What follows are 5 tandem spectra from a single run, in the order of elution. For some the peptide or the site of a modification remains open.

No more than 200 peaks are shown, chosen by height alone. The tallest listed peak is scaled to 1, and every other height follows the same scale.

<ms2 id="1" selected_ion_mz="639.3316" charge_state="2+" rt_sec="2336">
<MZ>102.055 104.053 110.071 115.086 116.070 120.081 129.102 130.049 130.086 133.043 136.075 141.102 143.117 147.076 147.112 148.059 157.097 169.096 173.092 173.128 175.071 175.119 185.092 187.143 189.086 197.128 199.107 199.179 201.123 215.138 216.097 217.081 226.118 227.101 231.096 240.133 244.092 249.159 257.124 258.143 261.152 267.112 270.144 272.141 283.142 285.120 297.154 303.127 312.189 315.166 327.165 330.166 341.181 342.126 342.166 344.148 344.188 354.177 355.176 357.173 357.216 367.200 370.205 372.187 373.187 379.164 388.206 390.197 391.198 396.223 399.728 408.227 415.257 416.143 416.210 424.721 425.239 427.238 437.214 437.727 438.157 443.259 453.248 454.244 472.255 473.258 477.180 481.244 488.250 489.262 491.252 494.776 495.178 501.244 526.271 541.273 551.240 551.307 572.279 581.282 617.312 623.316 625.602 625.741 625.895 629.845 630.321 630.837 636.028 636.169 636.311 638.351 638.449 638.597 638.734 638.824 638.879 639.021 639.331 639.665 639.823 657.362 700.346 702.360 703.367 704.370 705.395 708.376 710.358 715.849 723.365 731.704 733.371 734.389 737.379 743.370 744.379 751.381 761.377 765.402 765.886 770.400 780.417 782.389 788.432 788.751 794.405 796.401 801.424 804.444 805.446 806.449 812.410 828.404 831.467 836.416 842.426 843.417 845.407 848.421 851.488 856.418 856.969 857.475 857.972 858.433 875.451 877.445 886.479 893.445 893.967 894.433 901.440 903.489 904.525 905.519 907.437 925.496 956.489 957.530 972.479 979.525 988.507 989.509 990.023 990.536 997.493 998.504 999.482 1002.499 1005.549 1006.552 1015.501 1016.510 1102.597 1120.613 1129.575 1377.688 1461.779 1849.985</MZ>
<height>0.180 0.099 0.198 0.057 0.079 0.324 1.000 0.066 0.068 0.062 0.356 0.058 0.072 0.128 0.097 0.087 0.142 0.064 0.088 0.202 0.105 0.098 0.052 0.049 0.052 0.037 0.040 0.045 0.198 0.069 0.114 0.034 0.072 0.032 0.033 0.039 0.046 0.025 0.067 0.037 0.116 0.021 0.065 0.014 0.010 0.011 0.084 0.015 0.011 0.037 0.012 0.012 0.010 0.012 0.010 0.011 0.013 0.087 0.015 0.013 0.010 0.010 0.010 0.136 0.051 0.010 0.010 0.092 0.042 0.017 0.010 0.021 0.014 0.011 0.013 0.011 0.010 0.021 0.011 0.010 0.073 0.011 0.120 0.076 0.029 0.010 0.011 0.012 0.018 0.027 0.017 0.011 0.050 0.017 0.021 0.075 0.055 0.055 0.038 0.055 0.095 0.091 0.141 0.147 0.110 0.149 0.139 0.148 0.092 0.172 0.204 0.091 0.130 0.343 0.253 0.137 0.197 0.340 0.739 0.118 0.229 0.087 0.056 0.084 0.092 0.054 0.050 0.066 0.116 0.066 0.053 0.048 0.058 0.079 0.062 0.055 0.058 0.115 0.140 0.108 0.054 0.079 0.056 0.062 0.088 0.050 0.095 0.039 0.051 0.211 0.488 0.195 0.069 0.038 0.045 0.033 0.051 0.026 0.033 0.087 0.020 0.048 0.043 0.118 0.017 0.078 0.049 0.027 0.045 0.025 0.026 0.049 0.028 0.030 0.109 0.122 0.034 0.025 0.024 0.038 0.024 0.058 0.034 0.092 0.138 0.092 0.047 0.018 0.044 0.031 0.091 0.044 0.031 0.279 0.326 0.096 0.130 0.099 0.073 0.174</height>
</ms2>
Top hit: GAPPPPQRSGADK - strong, 85%
Modifications: none | Calculated mass: 1276.6524 Da | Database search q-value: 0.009
Explained peaks:
m/z 129.102: y1-H2O
m/z 130.086: y1-NH3
m/z 147.112: y1
m/z 226.118: b3
m/z 315.166: y3-H2O
m/z 372.187: y4-H2O
m/z 373.187: y4-H2O isotope
m/z 390.197: y4
m/z 391.198: y4 isotope
m/z 630.321: prec-H2O²⁺
m/z 743.370: y7-H2O
m/z 761.377: y7
m/z 801.424: b8
m/z 858.433: y8
m/z 999.482: b11-NH3
m/z 1016.510: b11

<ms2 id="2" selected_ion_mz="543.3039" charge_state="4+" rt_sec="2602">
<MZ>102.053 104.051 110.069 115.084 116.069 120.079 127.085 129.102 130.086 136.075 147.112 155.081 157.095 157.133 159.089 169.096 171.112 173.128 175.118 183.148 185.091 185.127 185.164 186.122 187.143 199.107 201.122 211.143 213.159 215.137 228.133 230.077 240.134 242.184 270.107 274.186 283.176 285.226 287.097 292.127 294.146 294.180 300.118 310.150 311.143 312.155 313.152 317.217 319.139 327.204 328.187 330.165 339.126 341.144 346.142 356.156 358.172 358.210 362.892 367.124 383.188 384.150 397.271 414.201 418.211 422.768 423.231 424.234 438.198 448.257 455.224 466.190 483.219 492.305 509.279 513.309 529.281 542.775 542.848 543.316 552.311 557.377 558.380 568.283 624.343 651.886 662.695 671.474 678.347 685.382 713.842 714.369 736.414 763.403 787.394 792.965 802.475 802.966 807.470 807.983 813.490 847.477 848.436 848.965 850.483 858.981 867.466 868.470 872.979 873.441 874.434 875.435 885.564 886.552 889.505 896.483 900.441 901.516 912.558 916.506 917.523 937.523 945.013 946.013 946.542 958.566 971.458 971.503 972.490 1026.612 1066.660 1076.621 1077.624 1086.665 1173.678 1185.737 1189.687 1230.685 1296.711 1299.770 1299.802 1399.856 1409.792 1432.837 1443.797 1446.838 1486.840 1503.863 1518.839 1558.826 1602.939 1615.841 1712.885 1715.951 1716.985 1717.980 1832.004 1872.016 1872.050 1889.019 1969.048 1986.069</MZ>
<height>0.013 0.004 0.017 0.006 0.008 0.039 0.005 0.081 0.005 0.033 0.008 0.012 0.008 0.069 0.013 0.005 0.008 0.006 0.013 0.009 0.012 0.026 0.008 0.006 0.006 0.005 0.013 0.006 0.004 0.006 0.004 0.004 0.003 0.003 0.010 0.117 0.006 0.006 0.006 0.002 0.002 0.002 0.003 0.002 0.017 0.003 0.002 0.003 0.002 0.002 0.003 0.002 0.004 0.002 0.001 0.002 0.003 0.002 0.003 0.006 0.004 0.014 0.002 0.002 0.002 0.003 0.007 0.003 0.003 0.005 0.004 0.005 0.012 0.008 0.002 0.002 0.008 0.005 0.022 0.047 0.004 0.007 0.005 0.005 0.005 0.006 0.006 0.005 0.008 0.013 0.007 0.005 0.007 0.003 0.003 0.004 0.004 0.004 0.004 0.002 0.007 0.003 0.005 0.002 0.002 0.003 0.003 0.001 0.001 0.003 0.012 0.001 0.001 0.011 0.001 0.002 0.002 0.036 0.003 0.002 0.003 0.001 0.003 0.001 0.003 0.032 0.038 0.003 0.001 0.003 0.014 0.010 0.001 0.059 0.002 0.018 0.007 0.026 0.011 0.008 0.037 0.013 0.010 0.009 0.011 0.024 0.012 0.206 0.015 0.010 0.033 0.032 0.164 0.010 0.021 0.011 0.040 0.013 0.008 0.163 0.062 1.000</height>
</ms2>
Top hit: LAPGITMSEIDRIAQNIIKS - strong, 85%
Modifications: none | Calculated mass: 2169.1827 Da | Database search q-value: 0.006
Explained peaks:
m/z 104.051: imm. M
m/z 155.081: internal PG
m/z 157.133: a2
m/z 169.096: internal AP
m/z 171.112: internal GI
m/z 185.127: b2
m/z 187.143: internal IT-CO
m/z 215.137: internal IT
m/z 228.133: internal NI
m/z 312.155: internal SEI-H2O
m/z 330.165: internal SEI
m/z 513.309: y9-NH3²⁺
m/z 662.695: y18³⁺
m/z 685.382: y6-NH3
m/z 886.552: y8
m/z 900.441: b9
m/z 916.506: y16²⁺
m/z 945.013: y17²⁺
m/z 1486.840: y13
m/z 1832.004: y16
m/z 1872.016: y17-NH3
m/z 1889.019: y17
m/z 1969.048: y18-NH3
m/z 1986.069: y18

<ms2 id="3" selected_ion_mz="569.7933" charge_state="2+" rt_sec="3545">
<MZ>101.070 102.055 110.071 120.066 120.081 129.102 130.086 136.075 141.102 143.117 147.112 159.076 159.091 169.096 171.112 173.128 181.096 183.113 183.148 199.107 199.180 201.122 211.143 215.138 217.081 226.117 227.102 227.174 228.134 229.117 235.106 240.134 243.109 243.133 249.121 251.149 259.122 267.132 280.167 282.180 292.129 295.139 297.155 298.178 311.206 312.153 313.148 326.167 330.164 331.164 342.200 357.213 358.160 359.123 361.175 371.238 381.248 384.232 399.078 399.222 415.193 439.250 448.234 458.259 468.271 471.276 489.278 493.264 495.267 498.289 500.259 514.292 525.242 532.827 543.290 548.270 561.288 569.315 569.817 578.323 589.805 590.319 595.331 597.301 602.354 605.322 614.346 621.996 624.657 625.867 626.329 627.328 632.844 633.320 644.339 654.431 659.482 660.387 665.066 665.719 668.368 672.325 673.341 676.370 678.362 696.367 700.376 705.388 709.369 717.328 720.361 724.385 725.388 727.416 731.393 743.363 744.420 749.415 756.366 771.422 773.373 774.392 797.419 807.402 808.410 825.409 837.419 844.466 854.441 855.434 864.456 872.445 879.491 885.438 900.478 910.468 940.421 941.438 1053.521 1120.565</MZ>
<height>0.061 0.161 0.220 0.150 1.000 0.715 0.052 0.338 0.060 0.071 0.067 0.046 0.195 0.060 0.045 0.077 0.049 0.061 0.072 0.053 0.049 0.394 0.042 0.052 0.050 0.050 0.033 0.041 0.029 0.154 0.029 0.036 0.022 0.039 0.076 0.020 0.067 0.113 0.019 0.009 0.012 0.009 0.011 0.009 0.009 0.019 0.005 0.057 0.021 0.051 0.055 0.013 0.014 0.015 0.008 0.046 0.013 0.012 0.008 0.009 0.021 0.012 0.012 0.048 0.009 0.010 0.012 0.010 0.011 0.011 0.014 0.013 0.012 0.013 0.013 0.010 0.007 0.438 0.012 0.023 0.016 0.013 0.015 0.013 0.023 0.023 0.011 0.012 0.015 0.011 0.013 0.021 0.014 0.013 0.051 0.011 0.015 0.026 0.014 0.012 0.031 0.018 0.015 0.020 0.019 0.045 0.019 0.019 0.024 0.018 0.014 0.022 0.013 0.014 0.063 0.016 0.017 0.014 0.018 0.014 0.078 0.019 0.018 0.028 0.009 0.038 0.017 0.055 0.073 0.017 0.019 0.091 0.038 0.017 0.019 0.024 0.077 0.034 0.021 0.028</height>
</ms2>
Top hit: DLWKETVFT - strong, 85%
Modifications: none | Calculated mass: 1137.5706 Da | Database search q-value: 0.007
Explained peaks:
m/z 102.055: y1-H2O
m/z 120.066: y1
m/z 120.081: imm. F
m/z 159.091: imm. W
m/z 201.122: a2
m/z 229.117: b2
m/z 249.121: y2-H2O
m/z 267.132: y2
m/z 312.153: internal ETV-H2O
m/z 330.164: internal ETV
m/z 415.193: b3
m/z 458.259: internal KETV
m/z 543.290: b4
m/z 644.339: a5
m/z 672.325: b5
m/z 724.385: y6
m/z 725.388: y6 isotope
m/z 756.366: b6-NH3
m/z 773.373: b6
m/z 854.441: b7-H2O
m/z 855.434: b7-NH3
m/z 872.445: b7
m/z 910.468: y7

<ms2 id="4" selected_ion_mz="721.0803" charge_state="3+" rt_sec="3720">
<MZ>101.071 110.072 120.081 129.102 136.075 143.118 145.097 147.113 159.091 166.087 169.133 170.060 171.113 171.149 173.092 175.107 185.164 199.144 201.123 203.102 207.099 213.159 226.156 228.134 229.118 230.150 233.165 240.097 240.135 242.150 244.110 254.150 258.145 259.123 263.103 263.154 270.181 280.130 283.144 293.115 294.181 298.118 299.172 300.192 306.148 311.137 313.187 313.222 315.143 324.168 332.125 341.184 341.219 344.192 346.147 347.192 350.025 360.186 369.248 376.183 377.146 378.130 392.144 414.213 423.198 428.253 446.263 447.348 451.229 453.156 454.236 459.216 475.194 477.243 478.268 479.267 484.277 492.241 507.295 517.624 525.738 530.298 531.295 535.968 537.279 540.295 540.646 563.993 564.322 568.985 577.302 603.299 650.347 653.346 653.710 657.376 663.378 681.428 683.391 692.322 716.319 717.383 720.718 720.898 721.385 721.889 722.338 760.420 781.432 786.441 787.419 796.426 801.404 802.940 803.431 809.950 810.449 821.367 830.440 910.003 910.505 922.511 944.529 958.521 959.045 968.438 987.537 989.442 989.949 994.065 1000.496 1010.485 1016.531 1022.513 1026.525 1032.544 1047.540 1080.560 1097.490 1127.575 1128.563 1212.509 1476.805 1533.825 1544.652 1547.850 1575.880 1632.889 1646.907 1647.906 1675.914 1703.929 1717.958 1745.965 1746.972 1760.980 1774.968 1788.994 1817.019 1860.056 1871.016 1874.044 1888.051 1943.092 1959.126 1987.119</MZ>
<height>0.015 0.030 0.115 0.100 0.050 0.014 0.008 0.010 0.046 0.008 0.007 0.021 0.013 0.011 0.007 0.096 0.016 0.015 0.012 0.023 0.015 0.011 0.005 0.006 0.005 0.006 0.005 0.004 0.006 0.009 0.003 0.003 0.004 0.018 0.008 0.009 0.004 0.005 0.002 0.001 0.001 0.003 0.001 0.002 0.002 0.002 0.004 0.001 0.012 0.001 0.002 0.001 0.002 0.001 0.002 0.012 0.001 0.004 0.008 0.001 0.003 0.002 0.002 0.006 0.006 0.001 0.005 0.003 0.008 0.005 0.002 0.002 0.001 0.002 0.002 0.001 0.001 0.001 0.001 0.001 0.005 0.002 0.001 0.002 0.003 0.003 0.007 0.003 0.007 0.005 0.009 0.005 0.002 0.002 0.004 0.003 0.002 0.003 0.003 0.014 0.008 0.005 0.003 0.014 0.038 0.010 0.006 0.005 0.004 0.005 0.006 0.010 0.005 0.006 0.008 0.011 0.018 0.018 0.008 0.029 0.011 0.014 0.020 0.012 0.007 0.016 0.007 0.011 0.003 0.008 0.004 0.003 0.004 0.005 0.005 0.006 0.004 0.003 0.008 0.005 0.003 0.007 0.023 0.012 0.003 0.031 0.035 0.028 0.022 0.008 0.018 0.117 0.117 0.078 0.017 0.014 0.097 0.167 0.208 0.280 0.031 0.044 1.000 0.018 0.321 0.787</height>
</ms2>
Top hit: [Gln->pyro-Glu]-QQASERRLKPWLVGLAAVVG - strong, 90%
Modifications: cyclisation to pyroglutamate on the N-terminus | Calculated mass: 2160.2168 Da | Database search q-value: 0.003
Explained peaks:
m/z 101.071: imm. Q
m/z 143.118: internal GL-CO
m/z 159.091: imm. W
m/z 171.113: internal GL
m/z 171.149: internal VV-CO
m/z 175.107: y2
m/z 185.164: internal LV-CO
m/z 199.144: internal VV
m/z 213.159: internal LV
m/z 226.156: internal KP
m/z 240.097: b2
m/z 242.150: internal GLA
m/z 270.181: internal LVG
m/z 311.137: b3
m/z 313.187: internal GLAA
m/z 341.219: internal VGLA
m/z 944.529: b17²⁺
m/z 994.065: b18²⁺
m/z 1476.805: b12
m/z 1575.880: b13
m/z 1632.889: b14
m/z 1745.965: b15
m/z 1746.972: b15 isotope
m/z 1817.019: b16
m/z 1860.056: a17
m/z 1871.016: b17-NH3
m/z 1888.051: b17
m/z 1959.126: a18
m/z 1987.119: b18

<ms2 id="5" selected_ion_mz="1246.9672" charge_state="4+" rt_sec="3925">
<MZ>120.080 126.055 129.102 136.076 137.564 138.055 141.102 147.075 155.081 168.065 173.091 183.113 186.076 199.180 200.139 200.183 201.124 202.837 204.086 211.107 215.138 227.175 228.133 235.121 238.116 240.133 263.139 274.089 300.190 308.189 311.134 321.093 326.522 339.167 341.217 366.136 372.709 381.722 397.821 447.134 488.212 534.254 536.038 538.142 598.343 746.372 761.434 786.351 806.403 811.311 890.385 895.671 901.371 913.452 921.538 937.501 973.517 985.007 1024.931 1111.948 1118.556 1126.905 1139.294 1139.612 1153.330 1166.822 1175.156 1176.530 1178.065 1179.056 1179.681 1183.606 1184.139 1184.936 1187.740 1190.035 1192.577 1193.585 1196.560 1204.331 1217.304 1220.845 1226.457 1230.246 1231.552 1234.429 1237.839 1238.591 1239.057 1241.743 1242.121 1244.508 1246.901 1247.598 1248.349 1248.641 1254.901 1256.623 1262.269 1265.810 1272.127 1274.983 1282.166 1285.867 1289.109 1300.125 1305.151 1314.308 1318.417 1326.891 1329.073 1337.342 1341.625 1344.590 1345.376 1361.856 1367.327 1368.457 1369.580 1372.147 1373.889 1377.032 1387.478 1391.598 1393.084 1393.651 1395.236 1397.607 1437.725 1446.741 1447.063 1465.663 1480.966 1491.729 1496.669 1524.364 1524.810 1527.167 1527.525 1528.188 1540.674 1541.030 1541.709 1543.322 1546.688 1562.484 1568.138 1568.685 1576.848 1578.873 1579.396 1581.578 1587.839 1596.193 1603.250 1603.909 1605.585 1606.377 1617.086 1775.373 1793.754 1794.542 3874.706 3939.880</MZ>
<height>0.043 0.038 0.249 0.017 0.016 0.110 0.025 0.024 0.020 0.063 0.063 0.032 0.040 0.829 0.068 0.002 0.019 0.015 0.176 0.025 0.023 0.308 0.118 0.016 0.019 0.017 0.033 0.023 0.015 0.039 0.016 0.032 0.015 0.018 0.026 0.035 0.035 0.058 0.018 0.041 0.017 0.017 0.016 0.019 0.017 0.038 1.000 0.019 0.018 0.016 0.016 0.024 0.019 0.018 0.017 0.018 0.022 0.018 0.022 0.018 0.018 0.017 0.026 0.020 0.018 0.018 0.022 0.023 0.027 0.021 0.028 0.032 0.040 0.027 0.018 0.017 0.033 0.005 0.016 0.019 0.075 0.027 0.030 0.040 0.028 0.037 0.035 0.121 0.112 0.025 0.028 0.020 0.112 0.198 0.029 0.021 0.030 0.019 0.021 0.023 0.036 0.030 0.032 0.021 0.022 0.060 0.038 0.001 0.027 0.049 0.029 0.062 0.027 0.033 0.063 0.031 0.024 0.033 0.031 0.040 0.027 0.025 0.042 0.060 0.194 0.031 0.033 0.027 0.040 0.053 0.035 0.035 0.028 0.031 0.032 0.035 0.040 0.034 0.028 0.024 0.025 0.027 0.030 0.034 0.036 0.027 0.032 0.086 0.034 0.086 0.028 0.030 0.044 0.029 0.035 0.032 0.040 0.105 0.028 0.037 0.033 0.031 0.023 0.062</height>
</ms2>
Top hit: none found

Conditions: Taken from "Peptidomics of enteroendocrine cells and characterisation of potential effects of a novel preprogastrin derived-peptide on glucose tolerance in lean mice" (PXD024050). The biological source of the sample is Mus musculus. There was no protease digestion in this experiment. Recorded on Q Exactive.